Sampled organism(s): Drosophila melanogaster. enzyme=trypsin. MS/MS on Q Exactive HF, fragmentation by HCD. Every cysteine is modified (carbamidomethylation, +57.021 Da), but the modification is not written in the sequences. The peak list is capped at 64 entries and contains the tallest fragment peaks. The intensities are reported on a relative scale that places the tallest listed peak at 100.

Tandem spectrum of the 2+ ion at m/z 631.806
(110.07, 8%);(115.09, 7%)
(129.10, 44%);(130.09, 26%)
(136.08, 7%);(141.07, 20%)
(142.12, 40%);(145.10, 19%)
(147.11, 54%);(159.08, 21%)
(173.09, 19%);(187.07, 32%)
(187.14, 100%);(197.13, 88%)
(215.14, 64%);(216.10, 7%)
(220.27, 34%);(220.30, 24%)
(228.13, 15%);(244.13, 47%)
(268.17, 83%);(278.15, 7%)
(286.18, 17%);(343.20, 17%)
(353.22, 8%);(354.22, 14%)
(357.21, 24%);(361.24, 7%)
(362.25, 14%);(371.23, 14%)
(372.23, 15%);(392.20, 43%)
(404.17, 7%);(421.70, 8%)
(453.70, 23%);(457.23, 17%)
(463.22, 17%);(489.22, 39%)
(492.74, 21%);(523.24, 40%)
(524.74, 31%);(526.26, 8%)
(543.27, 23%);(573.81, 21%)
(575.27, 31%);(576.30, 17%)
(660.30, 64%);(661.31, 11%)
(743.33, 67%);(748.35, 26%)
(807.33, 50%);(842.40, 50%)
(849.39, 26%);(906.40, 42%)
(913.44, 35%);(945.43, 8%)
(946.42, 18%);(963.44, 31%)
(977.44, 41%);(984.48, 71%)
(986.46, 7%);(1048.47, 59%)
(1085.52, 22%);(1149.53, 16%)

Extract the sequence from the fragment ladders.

Since the precursor at m/z 631.806 has charge 2+, its neutral mass is 1261.597 Da.

y-ion ladder, read starting at the C-terminus, from H2O plus a proton (19.018):
y1 147.11: +128.09 = K
y2 278.15: +131.04 = M
y? 392.20: +114.05 = a mass that would fit N, or G + G
y? 523.24: +131.04 = M
y? 660.30: +137.06 = H
y? 807.33: +147.03 = M(+15.99)
y? 906.40: +99.07 = V
y? 977.44: +71.04 = A
y? 1048.47: +71.03 = A
y? 1149.53: +101.06 = T
Gap between the last y ion and the whole peptide (MH+): 113.07 = L/I

b-ion ladder, read starting at the N-terminus, from a single proton (1.007):
b2 215.14: +214.13 = possibly L/I + T (order not shown)
b3 286.18: +71.04 = A
b4 357.21: +71.03 = A

Partial sequence: LTAAVM[Oxidation]HM[114.05 Da]MK. I and L are not distinguished.

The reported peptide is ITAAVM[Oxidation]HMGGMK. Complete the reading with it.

The gap of 114.05 is GG, calculated 114.043.
The peptide's calculated mass is 1261.598 Da.

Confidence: 99%
Marked peaks:
| m/z | ion |
|---|---|
| 147.11 | y1 |
| 278.15 | y2 |
| 392.20 | y4 |
| 523.24 | y5 |
| 660.30 | y6 |
| 807.33 | y7 |
| 404.17 | y7++ |
| 906.40 | y8 |
| 453.70 | y8++ |
| 977.44 | y9 |
| 489.22 | y9++ |
| 1048.47 | y10 |
| 524.74 | y10++ |
| 1149.53 | y11 |
| 575.27 | y11++ |
| 215.14 | b2 |
| 286.18 | b3 |
| 357.21 | b4 |
| 129.10 | y1-H2O |
| 130.09 | y1-NH3 |
| 743.33 | y7-CH4SO |
| 842.40 | y8-CH4SO |
| 421.70 | y8-CH4SO++ |
| 913.44 | y9-CH4SO |
| 457.23 | y9-CH4SO++ |
| 984.48 | y10-CH4SO |
| 492.74 | y10-CH4SO++ |
| 1085.52 | y11-CH4SO |
| 543.27 | y11-CH4SO++ |
| 197.13 | b2-H2O |
| 268.17 | b3-H2O |
| 187.14 | a2 |
| 145.10 | internal-TA-CO |
| 173.09 | internal-TA |
| 244.13 | internal-TAA |
| 343.20 | internal-TAAV |
| 110.07 | imm H |